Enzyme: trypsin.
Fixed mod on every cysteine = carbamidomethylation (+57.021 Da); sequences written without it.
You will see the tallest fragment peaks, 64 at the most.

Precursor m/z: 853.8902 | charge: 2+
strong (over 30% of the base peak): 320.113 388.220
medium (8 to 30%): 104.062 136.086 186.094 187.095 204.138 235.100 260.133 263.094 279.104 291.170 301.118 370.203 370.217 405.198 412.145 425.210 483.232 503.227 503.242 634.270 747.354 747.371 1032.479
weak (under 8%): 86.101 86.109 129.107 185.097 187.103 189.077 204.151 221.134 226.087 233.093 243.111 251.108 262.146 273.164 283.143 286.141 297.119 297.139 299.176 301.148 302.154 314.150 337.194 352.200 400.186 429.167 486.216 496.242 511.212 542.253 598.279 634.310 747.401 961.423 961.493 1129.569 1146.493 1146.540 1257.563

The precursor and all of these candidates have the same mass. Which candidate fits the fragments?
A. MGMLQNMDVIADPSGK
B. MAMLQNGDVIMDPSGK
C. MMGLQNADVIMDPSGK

Chosen: C (MMGLQNADVIMDPSGK). Counting the matched b and y ions gives 7 for A, 7 for B and 11 for C.

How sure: firm
What each peak is: y2 = 204.138, y3 = 291.170, y4 = 388.220, y5 = 503.242, y6 = 634.270, y7 = 747.371, y9 = 961.493, y10 = 1032.479, y11 = 1146.540, b2 = 263.094, b3 = 320.113, y2-17 = 187.103, y3-18 = 273.164, y4-18 = 370.203, y5-17 = 486.216, y12-17 = 1257.563, a2 = 235.100, internal PS = 185.097, internal QN = 243.111, internal ADV = 286.141, internal GLQ = 299.176, internal NAD = 301.118, internal MGL = 302.154, internal QNA = 314.150, internal NADV = 400.186, internal QNAD = 429.167